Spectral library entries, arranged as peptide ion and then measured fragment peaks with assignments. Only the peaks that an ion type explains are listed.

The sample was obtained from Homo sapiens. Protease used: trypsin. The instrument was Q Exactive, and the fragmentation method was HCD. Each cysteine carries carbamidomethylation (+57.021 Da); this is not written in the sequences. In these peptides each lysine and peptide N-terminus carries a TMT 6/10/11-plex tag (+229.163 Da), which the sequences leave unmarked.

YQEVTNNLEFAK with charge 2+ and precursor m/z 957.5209
230.170 : 10000 = whole tag, 365.238 : 2437 = a1, 376.276 : 3843 = y1, 393.233 : 2983 = b1
447.312 : 2883 = y2, 493.296 : 1019 = a2, 521.293 : 3691 = b2, 594.382 : 3435 = y3
622.337 : 2057 = a3, 650.334 : 6455 = b3, 705.414 : 345 = y4-H2O, 721.406 : 1108 = a4
723.421 : 1877 = y4, 749.401 : 2084 = b4, 836.507 : 549 = y5, 850.451 : 515 = b5
949.006 : 567 = precursor-NH3++, 964.494 : 609 = b6, 1064.591 : 1239 = y7, 1078.533 : 1609 = b7
1165.639 : 1344 = y8, 1191.624 : 1342 = b8, 1264.705 : 859 = y9, 1320.660 : 1476 = b9
1393.748 : 438 = y10, 1538.766 : 1093 = b11
Chance of being right: 0.99

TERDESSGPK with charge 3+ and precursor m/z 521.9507
230.170 : 10000 = whole tag, 237.168 : 4211 = y2++, 265.678 : 824 = y3++, 308.684 : 802 = b3++
331.218 : 580 = b1, 366.198 : 2876 = b4++, 376.276 : 5892 = y1, 430.720 : 1088 = b5++
460.261 : 1000 = b2, 473.328 : 6569 = y2, 474.234 : 630 = b6++, 515.947 : 1280 = precursor-H2O+++
517.754 : 1099 = b7++, 530.350 : 5985 = y3, 552.798 : 1290 = y8++, 599.335 : 1014 = b3-NH3
617.383 : 3359 = y4, 704.415 : 3074 = y5, 714.363 : 3522 = b4-NH3, 833.457 : 758 = y6
843.410 : 1019 = b5-NH3, 930.442 : 935 = b6-NH3
Chance of being right: 0.99

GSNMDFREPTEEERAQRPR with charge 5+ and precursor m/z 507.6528
120.081 : 3658 = immonium F, 158.093 : 1643 = y1-NH3, 175.119 : 10000 = y1, 230.170 : 9175 = whole tag
261.828 : 1694 = y6+++, 272.171 : 2461 = y2, 287.192 : 1292 = b1, 304.843 : 5999 = y7+++
314.188 : 647 = y5++, 347.856 : 2496 = y8+++, 374.223 : 2714 = b2, 433.220 : 2334 = internal FRE
448.248 : 1527 = y7-NH3++, 456.759 : 1084 = y7++, 456.904 : 1618 = y11+++, 460.272 : 1535 = a3
488.267 : 5924 = b3, 512.768 : 1319 = y8-NH3++, 519.255 : 1095 = b7++, 577.290 : 1450 = y9-NH3++
583.777 : 1146 = b8++, 619.309 : 1403 = b4, 627.812 : 1354 = y10-NH3++, 636.329 : 1223 = y10++
684.853 : 1248 = y11++, 717.308 : 1229 = b5-NH3, 734.334 : 7563 = b5
Chance of being right: 0.99

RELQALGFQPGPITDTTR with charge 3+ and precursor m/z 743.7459
120.081 : 3555 = immonium F, 155.082 : 1166 = internal PG, 175.119 : 1882 = y1, 177.102 : 951 = internal GF-CO
183.149 : 1554 = internal PI-CO, 205.097 : 414 = internal GF, 211.144 : 412 = internal PI, 230.170 : 3083 = whole tag
276.166 : 464 = y2, 377.214 : 4287 = y3, 378.732 : 2106 = b4++, 402.216 : 1005 = y7++
414.251 : 2174 = b5++, 470.793 : 1761 = b6++, 479.253 : 555 = y9++, 492.242 : 810 = y4
499.303 : 5146 = b7++, 534.277 : 545 = y10-H2O++, 572.837 : 2352 = b8++, 581.294 : 462 = internal PGPITD
593.289 : 2808 = y5, 611.371 : 574 = b3-NH3, 636.867 : 3711 = b9++, 706.372 : 820 = y6
739.429 : 876 = b4-NH3, 756.456 : 894 = b4, 799.499 : 1266 = a5, 803.426 : 2391 = y7
810.467 : 1318 = b5-NH3, 827.494 : 1201 = b5, 860.448 : 4163 = y8, 912.582 : 1024 = a6
913.473 : 507 = y17-H2O++, 923.548 : 568 = b6-NH3, 939.489 : 483 = y9-H2O, 940.474 : 586 = y9-NH3
940.577 : 728 = b6, 957.500 : 10000 = y9, 969.604 : 478 = a7, 980.572 : 782 = b7-NH3
997.600 : 2708 = b7, 1068.532 : 1293 = y10-NH3, 1085.557 : 436 = y10, 1116.675 : 2881 = a8
1144.669 : 1475 = b8, 1244.730 : 1903 = a9, 1272.729 : 1245 = b9, 1289.645 : 594 = y12
Chance of being right: 0.99

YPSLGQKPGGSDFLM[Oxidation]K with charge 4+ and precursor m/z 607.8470
120.081 : 2356 = immonium F, 136.076 : 401 = immonium Y, 212.103 : 273 = internal PGG, 230.170 : 10000 = whole tag
365.239 : 1074 = a1, 376.276 : 2727 = y1, 393.233 : 2822 = b1, 414.162 : 1091 = internal PGGSD
459.313 : 1897 = y2-CH4SO, 543.346 : 545 = internal GQK, 559.307 : 638 = b3-H2O, 572.397 : 894 = y3-CH4SO
577.318 : 1680 = b3, 616.874 : 2788 = b7++, 662.410 : 354 = a4, 690.403 : 681 = b4
719.467 : 442 = y4-CH4SO, 747.425 : 468 = b5, 823.451 : 2842 = b12++, 840.517 : 444 = internal PSLGQK
875.484 : 469 = b6, 1132.616 : 455 = y9-CH4SO
Chance of being right: 0.90

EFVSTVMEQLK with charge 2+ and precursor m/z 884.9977
120.081 : 1296 = immonium F, 230.170 : 10000 = whole tag, 331.218 : 2188 = a1, 359.213 : 5182 = b1
376.276 : 5961 = y1, 478.287 : 1513 = a2, 489.360 : 2753 = y2, 506.281 : 5321 = b2
577.355 : 2021 = a3, 600.391 : 461 = y3-NH3, 605.350 : 5152 = b3, 617.419 : 1756 = y3
692.382 : 1583 = b4, 746.462 : 1806 = y4, 765.433 : 383 = a5, 775.419 : 1564 = b5-H2O
793.426 : 2108 = b5, 864.500 : 373 = a6, 874.487 : 510 = b6-H2O, 875.991 : 456 = precursor-H2O++
876.493 : 567 = precursor-NH3++, 877.502 : 3351 = y5, 892.497 : 2529 = b6, 976.567 : 675 = y6
1023.536 : 1507 = b7, 1077.624 : 677 = y7, 1152.579 : 2035 = b8, 1164.654 : 2282 = y8
1263.721 : 654 = y9, 1280.642 : 1833 = b9, 1393.720 : 599 = b10, 1410.788 : 1532 = y10
Chance of being right: 0.99